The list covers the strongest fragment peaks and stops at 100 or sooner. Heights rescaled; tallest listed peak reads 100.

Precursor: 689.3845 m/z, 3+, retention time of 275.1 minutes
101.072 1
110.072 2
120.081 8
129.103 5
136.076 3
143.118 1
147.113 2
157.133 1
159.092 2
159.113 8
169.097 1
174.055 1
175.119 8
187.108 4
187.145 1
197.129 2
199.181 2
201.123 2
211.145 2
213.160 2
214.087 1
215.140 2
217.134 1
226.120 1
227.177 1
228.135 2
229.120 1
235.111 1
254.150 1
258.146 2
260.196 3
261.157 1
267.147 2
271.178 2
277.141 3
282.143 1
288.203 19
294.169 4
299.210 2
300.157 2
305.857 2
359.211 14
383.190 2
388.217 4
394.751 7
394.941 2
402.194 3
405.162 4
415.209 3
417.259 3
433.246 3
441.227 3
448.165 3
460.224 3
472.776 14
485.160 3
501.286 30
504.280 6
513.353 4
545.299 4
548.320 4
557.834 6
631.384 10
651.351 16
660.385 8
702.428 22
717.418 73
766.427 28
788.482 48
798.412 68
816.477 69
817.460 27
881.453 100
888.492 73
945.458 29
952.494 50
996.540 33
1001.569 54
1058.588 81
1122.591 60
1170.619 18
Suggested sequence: HRPVGLGVQGLADAFM[+15.9949]LLR, probability 99%
Modifications: oxidation on M16
Chemical formula: C92H152N28O24S
Theoretical neutral mass: 2065.1255 Da
Mass error: +3.0 ppm
Bond coverage: 12 of 18
Protein: Ribonucleoside-diphosphate reductase (BN1205_013310, B9PYC5)
Residues: 556-574
Order taken from the database: H1-R2, P3-L6, A14-F15, M16-L17
Peak labels: 175.119 is y1 +R | 288.203 is y2 +L | 548.320 is y4 +M[+15.9949]L | 766.427 is y6 +AF | 881.453 is y7 +D | 441.227 is y7^2+ | 952.494 is y8 +A | 1122.591 is y10 +GL | 294.169 is b2 +HR | 660.385 is b6 | 717.418 is b7 +G | 359.211 is b7^2+ | 816.477 is b8 +V | 472.776 is b9^2+ +Q | 1001.569 is b10 +G | 501.286 is b10^2+ | 557.834 is b11^2+ +L | 271.178 is y2-NH3 | 702.428 is y6-CH4SO | 817.460 is y7-CH4SO | 888.492 is y8-CH4SO | 277.141 is b2-NH3 | 187.108 is b3-H2O^2+ | 197.129 is internal-PV | 199.181 is internal-LL-CO | 227.177 is internal-LL | 228.135 is internal-VQ | 254.150 is internal-PVG | 300.157 is internal-LAD | 101.072 is imm Q | 110.072 is imm H | 120.081 is imm F

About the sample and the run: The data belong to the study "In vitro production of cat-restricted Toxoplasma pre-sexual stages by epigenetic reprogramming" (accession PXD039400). The study covers Homo sapiens and Toxoplasma gondii RH. The sample: strain: RH AP2XII-1 mAID / AP2XI-2 mAID; material: infected human foreskin fibroblast cells; genotype: AP2XII-1 and AP2XI-2 conditional double knockdown (auxin-inducible degron); treatment: indole-3-acetic acid (AP2 depletion); time: 48 h; medium: DMEM with 10% fetal bovine serum. Proteins were digested with trypsin. Analysis was carried out on Q Exactive HF.